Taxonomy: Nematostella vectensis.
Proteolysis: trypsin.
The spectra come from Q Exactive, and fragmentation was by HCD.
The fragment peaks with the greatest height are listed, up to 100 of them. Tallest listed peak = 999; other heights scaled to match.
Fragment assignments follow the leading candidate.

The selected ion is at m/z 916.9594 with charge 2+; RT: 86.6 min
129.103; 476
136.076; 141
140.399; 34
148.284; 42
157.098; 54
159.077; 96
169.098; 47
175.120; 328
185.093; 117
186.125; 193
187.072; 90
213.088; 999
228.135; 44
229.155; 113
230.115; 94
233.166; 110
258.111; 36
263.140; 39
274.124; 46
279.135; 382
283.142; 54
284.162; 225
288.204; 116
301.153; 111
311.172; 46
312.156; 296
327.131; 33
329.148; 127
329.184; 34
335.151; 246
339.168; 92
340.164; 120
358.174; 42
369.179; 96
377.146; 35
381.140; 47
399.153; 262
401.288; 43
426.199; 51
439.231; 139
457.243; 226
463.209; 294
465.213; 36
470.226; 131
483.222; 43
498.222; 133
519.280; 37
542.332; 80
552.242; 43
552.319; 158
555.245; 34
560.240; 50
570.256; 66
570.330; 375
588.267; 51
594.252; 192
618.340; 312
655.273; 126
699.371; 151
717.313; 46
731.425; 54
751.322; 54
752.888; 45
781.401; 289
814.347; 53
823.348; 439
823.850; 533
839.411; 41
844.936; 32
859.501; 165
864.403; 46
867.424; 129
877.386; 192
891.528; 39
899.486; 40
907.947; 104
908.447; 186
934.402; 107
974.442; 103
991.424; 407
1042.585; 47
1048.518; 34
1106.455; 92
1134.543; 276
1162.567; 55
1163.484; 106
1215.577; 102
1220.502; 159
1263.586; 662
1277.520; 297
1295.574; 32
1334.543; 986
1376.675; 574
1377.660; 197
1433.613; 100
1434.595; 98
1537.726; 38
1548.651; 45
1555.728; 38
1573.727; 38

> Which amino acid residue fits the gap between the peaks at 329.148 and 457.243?
With a residue mass of 128.095, lysine (K) matches the gap of 128.095.

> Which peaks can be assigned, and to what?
[(175.120, "y1 +R"), (288.204, "y2 +L"), (401.288, "y3 +L"), (618.340, "y5 +GC(cam)"), (731.425, "y6 +I"), (1134.543, "y9 +C(cam)DQ"), (1263.586, "y10 +E"), (1376.675, "y11 +I"), (752.888, "y12^2+ +K"), (781.401, "y13^2+ +G"), (867.424, "y15^2+ +GD"), (157.098, "b2 +VG"), (329.148, "b4 +DG"), (457.243, "b5 +K"), (570.330, "b6 +I"), (699.371, "b7 +E"), (974.442, "b9 +C(cam)D"), (1215.577, "b11 +QI"), (439.231, "b5-18"), (552.319, "b6-18"), (129.103, "a2"), (301.153, "a4"), (542.332, "a6"), (907.947, "parent-18^2+"), (908.447, "parent-17^2+"), (358.174, "internal GDGK")]

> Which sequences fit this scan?
VGDGKIEC(cam)DQIGC(cam)LLR (prob. 0.99)

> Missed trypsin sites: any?
Cleavage did not occur after K5; the total is 1.

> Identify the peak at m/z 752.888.
The annotation at m/z 752.888 is y12^2+, which stands for the last 12 residues (KIECDQIGCLLR), charge 2+.

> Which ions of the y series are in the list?
y1, y2, y3, y5, y6, y9, y10, y11, y12, y13 and y15.